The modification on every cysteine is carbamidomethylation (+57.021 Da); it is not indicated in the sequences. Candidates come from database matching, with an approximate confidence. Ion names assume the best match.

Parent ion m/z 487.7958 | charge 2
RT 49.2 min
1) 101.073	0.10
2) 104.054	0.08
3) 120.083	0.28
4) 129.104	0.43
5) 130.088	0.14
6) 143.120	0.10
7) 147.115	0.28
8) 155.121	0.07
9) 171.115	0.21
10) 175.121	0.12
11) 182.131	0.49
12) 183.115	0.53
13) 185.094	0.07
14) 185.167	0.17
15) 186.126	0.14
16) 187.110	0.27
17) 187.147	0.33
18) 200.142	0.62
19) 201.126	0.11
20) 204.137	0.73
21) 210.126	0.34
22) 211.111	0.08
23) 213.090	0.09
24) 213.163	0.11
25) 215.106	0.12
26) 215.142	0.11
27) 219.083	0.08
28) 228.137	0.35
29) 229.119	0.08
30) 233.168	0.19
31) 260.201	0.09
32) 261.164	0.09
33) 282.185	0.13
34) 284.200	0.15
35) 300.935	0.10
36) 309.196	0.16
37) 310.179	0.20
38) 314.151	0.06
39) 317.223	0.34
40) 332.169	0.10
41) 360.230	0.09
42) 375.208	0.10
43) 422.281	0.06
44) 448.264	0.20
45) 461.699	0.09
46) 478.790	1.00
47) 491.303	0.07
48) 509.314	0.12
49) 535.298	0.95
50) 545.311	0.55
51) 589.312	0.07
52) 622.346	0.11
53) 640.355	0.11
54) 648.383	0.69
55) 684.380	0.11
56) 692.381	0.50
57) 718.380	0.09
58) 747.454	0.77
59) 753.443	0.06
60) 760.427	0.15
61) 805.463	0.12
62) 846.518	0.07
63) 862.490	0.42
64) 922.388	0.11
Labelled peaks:
- a1, 101.07
- M immonium, 104.05
- y1-H2O, 129.10
- y1-NH3, 130.09
- LG-CO internal, 143.12
- y1, 147.12
- LG internal, 171.12
- LS-H2O internal, 183.12
- VL-CO internal, 185.17
- y2-H2O, 186.13
- y2-NH3, 187.11
- a2, 200.14
- LS internal, 201.13
- y2, 204.14
- b2-H2O, 210.13
- b2-NH3, 211.11
- VL internal, 213.16
- SM internal, 219.08
- b2, 228.14
- b3-H2O, 309.20
- b3-NH3, 310.18
- y3, 317.22
- LSM internal, 332.17
- b4-H2O, 422.28
- y4, 448.26
- precursor-H2O 2+, 478.79
- b5-H2O, 509.31
- y5, 535.30
- b6-H2O, 640.36
- y6, 648.38
- y7, 747.45
- b7-H2O, 753.44
- y8, 846.52
Proposed sequence: QVVLSMLGK (confident, 99%)
Modified residues: none
Calculated monoisotopic mass: 973.5630 Da
Error: +14.4 ppm
Bond coverage: 8 of 8
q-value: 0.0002
Precursor neutral mass: 973.577 Da

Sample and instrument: The sample: material: bacterial cells; medium: meat simulation medium; time: exponential growth phase. Enzymatic digestion was performed using trypsin. Fragmentation by HCD; spectra measured on Q Exactive HF-X.